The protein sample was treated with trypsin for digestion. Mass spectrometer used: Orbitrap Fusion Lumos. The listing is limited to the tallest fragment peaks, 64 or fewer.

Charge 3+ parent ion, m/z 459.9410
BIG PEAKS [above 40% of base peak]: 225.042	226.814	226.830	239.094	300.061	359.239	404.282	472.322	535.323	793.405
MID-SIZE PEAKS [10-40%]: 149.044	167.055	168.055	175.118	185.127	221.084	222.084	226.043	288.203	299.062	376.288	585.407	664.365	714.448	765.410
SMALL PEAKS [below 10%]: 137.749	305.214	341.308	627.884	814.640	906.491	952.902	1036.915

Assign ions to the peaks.
175.118 = y1, 288.203 = y2, 359.239 = y3, 472.322 = y4, 585.407 = y5, 714.448 = y6, 404.282 = b1, 535.323 = b2, 664.365 = b3, 793.405 = b4, 906.491 = b5, 376.288 = a1, 765.410 = a4, 185.127 = int. LA, 305.214 = tag ion

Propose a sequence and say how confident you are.
[TMTpro]-VMEEILALR
How sure: almost certain
Other candidates: -

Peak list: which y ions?
y1, y2, y3, y4, y5 and y6.

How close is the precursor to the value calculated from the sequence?
The theoretical m/z is 459.9413, which gives an error of -0.8 ppm.

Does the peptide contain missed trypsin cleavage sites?
Missed sites: 0.